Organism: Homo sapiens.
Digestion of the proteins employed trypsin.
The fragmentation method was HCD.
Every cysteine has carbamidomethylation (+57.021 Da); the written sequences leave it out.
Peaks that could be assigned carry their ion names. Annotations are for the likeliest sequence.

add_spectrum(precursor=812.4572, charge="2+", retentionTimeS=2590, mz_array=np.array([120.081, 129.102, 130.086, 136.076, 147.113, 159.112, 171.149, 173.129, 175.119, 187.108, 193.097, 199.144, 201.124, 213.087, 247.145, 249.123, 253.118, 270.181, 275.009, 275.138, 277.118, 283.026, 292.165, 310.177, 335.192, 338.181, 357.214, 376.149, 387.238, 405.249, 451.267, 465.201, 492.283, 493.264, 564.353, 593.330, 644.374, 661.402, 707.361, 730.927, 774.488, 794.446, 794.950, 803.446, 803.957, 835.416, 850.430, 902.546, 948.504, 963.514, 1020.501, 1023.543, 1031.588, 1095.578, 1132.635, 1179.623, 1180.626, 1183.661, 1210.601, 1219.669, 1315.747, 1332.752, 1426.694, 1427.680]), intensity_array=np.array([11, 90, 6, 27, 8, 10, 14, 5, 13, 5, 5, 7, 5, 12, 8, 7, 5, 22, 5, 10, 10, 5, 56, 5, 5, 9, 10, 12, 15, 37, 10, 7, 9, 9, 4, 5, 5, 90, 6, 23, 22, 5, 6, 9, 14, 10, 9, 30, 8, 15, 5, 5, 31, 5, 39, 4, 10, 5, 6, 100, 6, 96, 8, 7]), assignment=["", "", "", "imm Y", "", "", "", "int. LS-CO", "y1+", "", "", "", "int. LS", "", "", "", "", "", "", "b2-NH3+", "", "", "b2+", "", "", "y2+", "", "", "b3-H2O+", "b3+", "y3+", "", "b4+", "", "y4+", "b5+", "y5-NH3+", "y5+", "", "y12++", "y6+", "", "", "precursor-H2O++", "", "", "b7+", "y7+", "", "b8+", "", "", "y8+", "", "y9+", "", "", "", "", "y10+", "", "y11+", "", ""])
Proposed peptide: YKLSTEQIPILYR (99%)
PTMs: none | Formula: C76H122N18O21 | Calculated mass: 1622.9032 Da | Error: -2.1 ppm | Intensity explained: 63% | From protein: Glutamine--fructose-6-phosphate aminotransferase [isomerizing] 2 (GFPT2, O94808) | Residues: 212-224 | Protein's organism: Homo sapiens | Observed mass: 1622.900 Da | Order taken from the database: none